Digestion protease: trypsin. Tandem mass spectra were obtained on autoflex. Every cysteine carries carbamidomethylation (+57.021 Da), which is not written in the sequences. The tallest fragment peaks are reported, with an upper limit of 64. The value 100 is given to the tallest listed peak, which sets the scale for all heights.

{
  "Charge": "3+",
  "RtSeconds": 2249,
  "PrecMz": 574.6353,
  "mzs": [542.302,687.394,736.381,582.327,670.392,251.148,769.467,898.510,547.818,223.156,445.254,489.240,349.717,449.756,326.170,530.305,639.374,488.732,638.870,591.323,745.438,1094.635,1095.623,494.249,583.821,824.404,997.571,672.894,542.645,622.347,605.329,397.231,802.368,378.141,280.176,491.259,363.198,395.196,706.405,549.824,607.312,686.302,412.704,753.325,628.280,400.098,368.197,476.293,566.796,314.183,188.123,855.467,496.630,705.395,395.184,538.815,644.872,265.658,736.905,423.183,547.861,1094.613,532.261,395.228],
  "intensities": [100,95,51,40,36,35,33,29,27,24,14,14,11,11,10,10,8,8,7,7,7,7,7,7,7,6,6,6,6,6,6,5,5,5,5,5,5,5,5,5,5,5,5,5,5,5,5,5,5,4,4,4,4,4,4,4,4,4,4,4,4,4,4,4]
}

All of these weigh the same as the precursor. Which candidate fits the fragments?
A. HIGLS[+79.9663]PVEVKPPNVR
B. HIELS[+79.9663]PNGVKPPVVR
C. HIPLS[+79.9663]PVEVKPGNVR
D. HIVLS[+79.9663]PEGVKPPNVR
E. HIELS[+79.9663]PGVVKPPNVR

Candidate C. Totals of matched b and y ions: 3 for A, 2 for B, 14 for C, 3 for D and 3 for E.

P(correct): 0.99
Assignments:
445.254 y4
542.302 y5
670.392 y6
769.467 y7
898.510 y8
449.756 y8^2
997.571 y9
1094.635 y10
547.818 y10^2
736.381 y13^2
491.259 y13^3
251.148 b2
628.280 b5
824.404 b7
412.704 b7^2
538.815 y10-H2O^2
582.327 y11-H3PO4^2
638.870 y12-H3PO4^2
687.394 y13-H3PO4^2
530.305 b5-H3PO4
265.658 b5-H3PO4^2
314.183 b6-H3PO4^2
855.467 b8-H3PO4
223.156 a2
326.170 internal PVE
378.141 internal PLS[+79.9663]
639.374 y12-H3PO4^2+i